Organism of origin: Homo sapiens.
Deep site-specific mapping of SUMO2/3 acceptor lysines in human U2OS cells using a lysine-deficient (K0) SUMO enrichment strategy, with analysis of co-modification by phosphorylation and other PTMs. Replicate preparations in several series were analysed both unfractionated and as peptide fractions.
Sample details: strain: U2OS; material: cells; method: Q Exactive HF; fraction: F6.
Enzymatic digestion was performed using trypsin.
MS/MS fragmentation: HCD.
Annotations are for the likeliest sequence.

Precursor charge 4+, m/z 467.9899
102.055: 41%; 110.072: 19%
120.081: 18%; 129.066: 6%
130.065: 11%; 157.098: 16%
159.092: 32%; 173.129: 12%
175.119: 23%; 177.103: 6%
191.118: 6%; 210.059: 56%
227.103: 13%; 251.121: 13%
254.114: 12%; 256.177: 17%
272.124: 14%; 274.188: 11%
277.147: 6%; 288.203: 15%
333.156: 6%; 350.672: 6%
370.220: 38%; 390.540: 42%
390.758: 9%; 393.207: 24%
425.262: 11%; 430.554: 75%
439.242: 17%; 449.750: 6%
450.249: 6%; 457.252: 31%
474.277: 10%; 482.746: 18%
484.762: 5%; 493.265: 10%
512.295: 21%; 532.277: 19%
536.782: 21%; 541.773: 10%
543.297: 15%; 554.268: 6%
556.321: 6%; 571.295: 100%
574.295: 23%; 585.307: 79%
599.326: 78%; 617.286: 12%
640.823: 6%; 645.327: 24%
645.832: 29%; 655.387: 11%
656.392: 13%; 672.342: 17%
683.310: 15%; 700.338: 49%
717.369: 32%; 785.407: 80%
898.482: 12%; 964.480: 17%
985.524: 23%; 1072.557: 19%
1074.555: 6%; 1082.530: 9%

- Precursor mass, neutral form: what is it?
  The neutral mass is 1867.930 Da, from (m/z − 1.00728) × 4.

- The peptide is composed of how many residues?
  Residue count: 16.

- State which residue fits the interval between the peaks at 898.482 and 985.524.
  Spacing 87.042 -> serine (S), residue mass 87.032.

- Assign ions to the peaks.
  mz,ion
175.12,y1
288.20,y2
425.26,y3
512.30,y4
599.33,y5
785.41,y6
393.21,y6++
898.48,y7
449.75,y7++
985.52,y8
493.27,y8++
1072.56,y9
536.78,y9++
585.31,y10++
390.54,y10+++
256.18,b2
370.22,b3
457.25,b4
571.30,b5
700.34,b6
350.67,b6++
640.82,y11-H2O++
177.10,b3-NH3++
439.24,b4-H2O
554.27,b5-NH3
277.15,b5-H2O++
683.31,b6-NH3
543.30,a5
672.34,a6
227.10,int EP
254.11,int PSS-H2O
272.12,int PSS
102.06,immonium E
110.07,immonium H
159.09,immonium W
450.25,y7++ 13C

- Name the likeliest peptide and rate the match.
  RVNSNEPSSLWSSHLR
Certainty: 0.99

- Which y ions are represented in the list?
  y1, y2, y3, y4, y5, y6, y7, y8, y9 and y10.

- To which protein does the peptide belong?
  Ubiquitin carboxyl-terminal hydrolase 53 (USP53, Q70EK8), residues 853 to 868.